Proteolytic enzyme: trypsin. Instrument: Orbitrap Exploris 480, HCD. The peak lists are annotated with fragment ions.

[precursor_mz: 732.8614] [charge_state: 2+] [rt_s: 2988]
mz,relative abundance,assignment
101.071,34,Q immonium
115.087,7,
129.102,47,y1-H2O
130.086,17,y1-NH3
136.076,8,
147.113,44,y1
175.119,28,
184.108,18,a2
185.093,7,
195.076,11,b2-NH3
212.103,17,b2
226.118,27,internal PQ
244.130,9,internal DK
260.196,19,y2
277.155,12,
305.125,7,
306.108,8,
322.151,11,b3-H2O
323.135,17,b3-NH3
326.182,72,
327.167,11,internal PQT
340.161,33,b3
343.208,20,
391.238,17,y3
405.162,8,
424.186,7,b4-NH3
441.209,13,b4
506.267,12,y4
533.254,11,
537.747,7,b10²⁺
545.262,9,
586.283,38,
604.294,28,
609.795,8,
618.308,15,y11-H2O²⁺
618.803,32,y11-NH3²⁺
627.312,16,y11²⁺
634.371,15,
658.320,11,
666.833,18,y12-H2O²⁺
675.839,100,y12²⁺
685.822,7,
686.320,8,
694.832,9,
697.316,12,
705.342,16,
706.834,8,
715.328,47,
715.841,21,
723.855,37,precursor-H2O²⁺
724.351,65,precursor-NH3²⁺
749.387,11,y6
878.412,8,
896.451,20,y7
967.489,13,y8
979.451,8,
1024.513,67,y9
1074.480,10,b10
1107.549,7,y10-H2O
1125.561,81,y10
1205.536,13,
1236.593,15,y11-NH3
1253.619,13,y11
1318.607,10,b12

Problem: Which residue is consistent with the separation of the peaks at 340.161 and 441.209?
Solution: With a residue mass of 101.048, threonine (T) matches the gap of 101.048.

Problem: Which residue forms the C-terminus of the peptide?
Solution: Lysine, i.e. K.

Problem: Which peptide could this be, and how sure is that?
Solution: NPQTGAFDKDMLK
Confidence: firm, 99%
Runners-up: none close

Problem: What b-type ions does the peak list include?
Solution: b2, b3, b4, b10 and b12.

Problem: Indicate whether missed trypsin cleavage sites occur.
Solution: 1 (after K9).

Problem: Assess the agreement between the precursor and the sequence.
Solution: Using the theoretical m/z of 732.8612, one obtains an error of +0.3 ppm.

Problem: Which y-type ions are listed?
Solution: y1, y2, y3, y4, y6, y7, y8, y9, y10, y11 and y12.